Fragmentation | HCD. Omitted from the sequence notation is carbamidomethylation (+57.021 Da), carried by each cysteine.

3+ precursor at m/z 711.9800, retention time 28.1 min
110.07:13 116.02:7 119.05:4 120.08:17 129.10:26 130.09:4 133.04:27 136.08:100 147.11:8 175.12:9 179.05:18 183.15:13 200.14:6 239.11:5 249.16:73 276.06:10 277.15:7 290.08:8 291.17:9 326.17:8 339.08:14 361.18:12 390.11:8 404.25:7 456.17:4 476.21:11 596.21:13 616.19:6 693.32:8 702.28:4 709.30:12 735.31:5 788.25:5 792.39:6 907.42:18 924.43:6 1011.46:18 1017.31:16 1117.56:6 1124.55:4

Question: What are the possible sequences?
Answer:
1. YICENQDSISSKLKECC: 99%

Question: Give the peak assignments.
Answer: 179.05 (y1), 339.08 (y2), 596.21 (y4), 709.30 (y5), 924.43 (y7), 1011.46 (y8), 1124.55 (y9), 277.15 (b2), 249.16 (a2), 290.08 (int(CE)), 133.04 (imm(C(cam))), 136.08 (imm(Y))